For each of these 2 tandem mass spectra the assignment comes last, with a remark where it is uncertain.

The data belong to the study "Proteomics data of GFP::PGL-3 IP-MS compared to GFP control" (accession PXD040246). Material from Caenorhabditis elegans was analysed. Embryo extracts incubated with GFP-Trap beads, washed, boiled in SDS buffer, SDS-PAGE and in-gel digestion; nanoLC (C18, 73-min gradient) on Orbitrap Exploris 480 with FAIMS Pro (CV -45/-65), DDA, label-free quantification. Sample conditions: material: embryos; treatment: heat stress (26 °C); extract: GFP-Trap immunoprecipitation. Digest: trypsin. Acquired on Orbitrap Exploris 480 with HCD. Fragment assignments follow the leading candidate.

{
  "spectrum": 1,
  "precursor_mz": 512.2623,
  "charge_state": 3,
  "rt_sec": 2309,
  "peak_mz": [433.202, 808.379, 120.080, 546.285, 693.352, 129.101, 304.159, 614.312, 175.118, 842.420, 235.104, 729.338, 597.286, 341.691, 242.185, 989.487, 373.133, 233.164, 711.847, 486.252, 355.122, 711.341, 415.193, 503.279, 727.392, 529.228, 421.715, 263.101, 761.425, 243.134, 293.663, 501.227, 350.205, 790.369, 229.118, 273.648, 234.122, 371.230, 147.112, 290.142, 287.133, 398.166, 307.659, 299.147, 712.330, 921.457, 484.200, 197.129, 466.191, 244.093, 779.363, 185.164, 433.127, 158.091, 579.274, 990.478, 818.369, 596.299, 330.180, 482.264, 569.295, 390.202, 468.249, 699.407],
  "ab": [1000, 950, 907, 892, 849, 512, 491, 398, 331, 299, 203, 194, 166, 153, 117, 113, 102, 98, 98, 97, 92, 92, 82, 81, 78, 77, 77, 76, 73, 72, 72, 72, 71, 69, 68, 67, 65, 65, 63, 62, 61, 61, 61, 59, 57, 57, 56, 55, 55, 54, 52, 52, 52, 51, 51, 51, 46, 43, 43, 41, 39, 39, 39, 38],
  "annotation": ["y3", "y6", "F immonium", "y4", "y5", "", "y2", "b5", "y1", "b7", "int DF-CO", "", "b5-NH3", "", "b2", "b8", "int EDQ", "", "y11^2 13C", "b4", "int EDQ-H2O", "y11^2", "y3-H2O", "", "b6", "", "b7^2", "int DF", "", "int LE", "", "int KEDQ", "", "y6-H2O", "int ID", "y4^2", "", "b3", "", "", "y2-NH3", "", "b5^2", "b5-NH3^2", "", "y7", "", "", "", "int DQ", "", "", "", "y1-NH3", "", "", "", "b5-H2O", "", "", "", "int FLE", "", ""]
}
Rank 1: IKEDQIDFLEER [99%]
Chemical formula: C67H107N17O24; Organism: Caenorhabditis elegans

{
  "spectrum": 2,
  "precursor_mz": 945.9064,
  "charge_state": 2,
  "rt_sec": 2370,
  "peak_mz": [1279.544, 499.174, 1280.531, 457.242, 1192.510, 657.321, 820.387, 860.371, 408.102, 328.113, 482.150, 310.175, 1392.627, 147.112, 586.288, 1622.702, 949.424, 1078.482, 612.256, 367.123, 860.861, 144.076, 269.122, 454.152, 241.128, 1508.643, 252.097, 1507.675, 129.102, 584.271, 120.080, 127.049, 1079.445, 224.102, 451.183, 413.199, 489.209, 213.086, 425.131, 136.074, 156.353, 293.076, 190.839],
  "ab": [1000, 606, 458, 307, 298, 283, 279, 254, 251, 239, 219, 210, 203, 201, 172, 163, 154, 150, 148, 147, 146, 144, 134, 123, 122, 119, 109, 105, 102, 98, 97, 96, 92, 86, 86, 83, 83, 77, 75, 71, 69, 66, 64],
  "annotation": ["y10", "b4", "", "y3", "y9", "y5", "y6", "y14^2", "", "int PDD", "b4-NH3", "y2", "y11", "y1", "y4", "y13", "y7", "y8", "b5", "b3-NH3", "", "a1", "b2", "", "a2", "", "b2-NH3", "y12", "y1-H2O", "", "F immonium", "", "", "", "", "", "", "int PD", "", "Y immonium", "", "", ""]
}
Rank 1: (cam)-NPDDISNEEYAEFYK [30%] or something unlisted [70%]